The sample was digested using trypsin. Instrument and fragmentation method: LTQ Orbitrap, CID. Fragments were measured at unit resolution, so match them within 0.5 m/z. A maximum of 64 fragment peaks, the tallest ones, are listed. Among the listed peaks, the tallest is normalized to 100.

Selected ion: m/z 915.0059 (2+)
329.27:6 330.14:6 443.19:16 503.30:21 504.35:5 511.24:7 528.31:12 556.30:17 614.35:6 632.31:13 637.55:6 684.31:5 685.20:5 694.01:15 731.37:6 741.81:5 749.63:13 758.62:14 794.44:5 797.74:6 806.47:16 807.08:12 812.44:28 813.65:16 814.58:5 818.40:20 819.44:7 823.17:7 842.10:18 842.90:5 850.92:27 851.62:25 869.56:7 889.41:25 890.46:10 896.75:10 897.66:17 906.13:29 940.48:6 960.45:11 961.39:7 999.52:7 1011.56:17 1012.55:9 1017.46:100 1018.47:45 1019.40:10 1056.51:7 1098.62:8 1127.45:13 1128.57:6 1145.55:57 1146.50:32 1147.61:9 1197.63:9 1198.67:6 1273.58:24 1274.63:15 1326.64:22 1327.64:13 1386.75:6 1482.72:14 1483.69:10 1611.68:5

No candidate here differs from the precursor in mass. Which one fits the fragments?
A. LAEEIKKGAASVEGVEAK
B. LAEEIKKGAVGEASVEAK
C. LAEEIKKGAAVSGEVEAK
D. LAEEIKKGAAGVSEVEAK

It is A, LAEEIKKGAASVEGVEAK.

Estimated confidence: confident
Fragment ions:
503.30 → y5
632.31 → y6 +E
731.37 → y7 +V
818.40 → y8 +S
889.41 → y9 +A
960.45 → y10 +A
1017.46 → y11 +G
1145.55 → y12 +K
1273.58 → y13 +K
637.55 → y13(2+)
1386.75 → y14 +I
694.01 → y14(2+)
758.62 → y15(2+) +E
823.17 → y16(2+) +E
443.19 → b4
556.30 → b5 +I
684.31 → b6 +K
812.44 → b7 +K
869.56 → b8 +G
940.48 → b9 +A
1011.56 → b10 +A
1098.62 → b11 +S
1197.63 → b12 +V
1326.64 → b13 +E
1482.72 → b15 +GV
1611.68 → b16 +E
806.47 → b16(2+)
842.10 → b17(2+) +A
329.27 → y3-H2O
330.14 → y3-NH3
614.35 → y6-H2O
999.52 → y11-H2O
794.44 → b7-H2O
528.31 → a5
906.13 → prec-H2O(2+)
504.35 → y5 13C
819.44 → y8 13C
890.46 → y9 13C
961.39 → y10 13C
1012.55 → b10 13C
1018.47 → y11 13C
1146.50 → y12 13C
1198.67 → b12 13C
1274.63 → y13 13C
1327.64 → b13 13C
1483.69 → b15 13C